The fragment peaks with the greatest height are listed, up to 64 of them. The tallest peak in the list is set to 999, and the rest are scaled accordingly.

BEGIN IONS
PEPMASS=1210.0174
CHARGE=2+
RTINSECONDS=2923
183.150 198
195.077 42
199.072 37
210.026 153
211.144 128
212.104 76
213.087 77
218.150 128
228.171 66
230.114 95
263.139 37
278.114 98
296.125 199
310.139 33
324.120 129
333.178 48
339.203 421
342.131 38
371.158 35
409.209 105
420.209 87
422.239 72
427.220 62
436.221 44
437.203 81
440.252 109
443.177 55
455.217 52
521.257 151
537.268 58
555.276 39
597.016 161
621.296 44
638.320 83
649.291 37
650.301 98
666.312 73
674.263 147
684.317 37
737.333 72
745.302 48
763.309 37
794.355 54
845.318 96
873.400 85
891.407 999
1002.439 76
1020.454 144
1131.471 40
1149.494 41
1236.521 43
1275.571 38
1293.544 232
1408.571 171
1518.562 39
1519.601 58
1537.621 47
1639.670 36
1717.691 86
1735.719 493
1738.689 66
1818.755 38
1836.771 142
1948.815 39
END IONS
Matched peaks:
218.150: y2 +AK
333.178: y3 +D
420.209: y4 +S
521.257: y5 +T
650.301: y6 +E
737.333: y7 +S
794.355: y8 +G
891.407: y9 +P
1020.454: y10 +E
1149.494: y11 +E
1236.521: y12 +S
1293.544: y13 +G
1408.571: y14 +D
1537.621: y15 +E
1735.719: y17 +PT
427.220: b4
555.276: b5 +Q
684.317: b6 +T(fo)
873.400: y9-H2O
1002.439: y10-H2O
1131.471: y11-H2O
1519.601: y15-H2O
1717.691: y17-H2O
199.072: b2-H2O
296.125: b3-H2O
409.209: b4-H2O
537.268: b5-H2O
666.312: b6-H2O
183.150: internal-PL-CO
211.144: internal-PL
339.203: internal-PLQ
371.158: internal-EPGS
443.177: internal-PTED
Top hit: ESPLQT(fo)PTEDGSEEPGSETSDAK, 0.65; (fo)-ESPLQTPTEDGSEEPGSETSDAK, 0.15; ES(fo)PLQTPTEDGSEEPGSETSDAK, 0.10
Localization is not certain.
Source protein: Microtubule-associated protein tau (MAPT, P10636)
Position in protein: 45-67

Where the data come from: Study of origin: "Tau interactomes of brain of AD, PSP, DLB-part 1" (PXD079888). Derived from Homo sapiens. T18 anti-misfolded tau immunoprecipitation from PBS- or sarkosyl-soluble brain fractions, on-bead trypsin digestion; nanoLC C18 120 min gradient, Q Exactive DDA Top15 HCD, label-free quantification. Experimental condition: material: postmortem brain; clinical group: dementia with Lewy bodies; treatment: pull-down with T18 anti-misfolded tau antibody. Protein digestion was performed with trypsin. Data were collected with HCD fragmentation on Q Exactive.